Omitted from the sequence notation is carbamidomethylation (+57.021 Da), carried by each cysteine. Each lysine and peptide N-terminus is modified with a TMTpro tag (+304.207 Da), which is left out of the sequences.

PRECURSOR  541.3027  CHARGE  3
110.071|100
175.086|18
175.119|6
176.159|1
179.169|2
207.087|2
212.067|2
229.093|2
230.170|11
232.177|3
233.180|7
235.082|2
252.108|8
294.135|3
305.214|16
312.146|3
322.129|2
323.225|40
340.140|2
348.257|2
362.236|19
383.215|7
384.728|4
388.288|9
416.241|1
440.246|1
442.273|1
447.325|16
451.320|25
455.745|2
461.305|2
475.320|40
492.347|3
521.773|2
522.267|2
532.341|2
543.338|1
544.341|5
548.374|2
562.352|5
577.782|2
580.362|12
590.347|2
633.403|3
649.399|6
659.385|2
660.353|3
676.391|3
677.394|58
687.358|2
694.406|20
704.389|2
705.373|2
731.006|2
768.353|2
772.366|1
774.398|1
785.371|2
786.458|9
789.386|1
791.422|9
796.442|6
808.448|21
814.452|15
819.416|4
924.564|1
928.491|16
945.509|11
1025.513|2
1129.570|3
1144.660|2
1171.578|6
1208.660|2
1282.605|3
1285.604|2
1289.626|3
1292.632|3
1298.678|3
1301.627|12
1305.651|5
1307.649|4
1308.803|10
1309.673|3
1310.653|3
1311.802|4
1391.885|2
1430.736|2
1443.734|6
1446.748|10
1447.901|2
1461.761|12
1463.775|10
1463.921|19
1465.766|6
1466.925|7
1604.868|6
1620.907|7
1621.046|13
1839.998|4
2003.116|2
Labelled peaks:
110.07 Imm-H
229.09 int NN
252.11 int HN
305.21 cleaved tag
312.15 int W[+15.9949]H-CO
340.14 int W[+15.9949]H
362.24 b1+
447.33 a2+
451.32 y1+
455.75 b5-H2O++
475.32 b2+
521.77 b6++
562.35 y2-H2O+
577.78 b7-NH3++
580.36 y2+
649.40 a3+
659.39 b3-H2O+
676.39 y3-H2O+
677.39 b3+
694.41 y3+
786.46 a4+
791.42 y4-NH3+
796.44 b4-H2O+
808.45 y4+
814.45 b4+
928.49 b5+
945.51 y5+
1025.51 b6-NH3+
1129.57 y6-H2O+
1171.58 b7+
Peptide matches:
#1 GIW[+15.9949]HNNEK (90%)
PTMs: oxidation on W3
Molecular formula: C60[13C]14H114N16[15N]4O20
Precursor error: -0.4 ppm
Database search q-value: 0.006
Organism: Rattus norvegicus
Observed mass: 1620.886 Da
Order taken from the database: none

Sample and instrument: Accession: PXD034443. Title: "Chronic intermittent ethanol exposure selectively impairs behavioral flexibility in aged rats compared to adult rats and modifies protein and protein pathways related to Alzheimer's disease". Sample species: Rattus norvegicus. Experimental condition: material: hippocampus; time: aged (70 weeks old at start); tmt mix: ethanol gavage and water gavage rats; fraction: 4. Proteins were subjected to digestion with trypsin. Measured on Q Exactive HF.